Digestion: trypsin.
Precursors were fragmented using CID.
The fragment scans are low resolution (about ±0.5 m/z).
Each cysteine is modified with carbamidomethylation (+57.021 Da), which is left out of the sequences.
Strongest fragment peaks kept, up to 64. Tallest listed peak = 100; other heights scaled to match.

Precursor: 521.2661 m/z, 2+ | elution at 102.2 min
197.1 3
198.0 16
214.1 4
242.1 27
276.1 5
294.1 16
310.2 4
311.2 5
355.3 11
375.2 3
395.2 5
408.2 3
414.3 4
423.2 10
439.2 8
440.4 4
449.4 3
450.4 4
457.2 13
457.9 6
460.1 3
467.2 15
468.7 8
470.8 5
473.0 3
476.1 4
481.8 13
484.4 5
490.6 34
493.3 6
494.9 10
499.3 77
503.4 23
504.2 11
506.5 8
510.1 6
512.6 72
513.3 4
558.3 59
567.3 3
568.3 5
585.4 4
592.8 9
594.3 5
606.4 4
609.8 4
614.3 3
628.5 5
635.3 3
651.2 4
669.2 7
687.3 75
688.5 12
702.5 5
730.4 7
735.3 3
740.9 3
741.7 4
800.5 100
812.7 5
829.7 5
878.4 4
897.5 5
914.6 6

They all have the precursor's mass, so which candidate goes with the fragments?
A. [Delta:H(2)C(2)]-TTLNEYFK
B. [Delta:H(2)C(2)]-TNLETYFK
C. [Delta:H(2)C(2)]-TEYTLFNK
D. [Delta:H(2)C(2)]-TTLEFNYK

The answer is B, [Delta:H(2)C(2)]-TNLETYFK. Matched b and y ions per candidate: 5 for A, 11 for B, 4 for C and 4 for D.

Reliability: 85%
Identified fragments: y6 800.5 | y5 687.3 | prec-H2O 2+ 512.6 | y4 558.3 | b2 242.1 | y2 294.1 | b4-NH3 467.2 | y3 457.2 | y5 M+1 688.5 | b3 355.3 | y3-H2O 439.2 | b6-H2O 730.4 | y2-H2O 276.1 | y7-NH3 897.5 | b5-NH3 568.3 | b7-NH3 878.4 | a2 214.1 | b5 585.4 | b5-H2O 567.3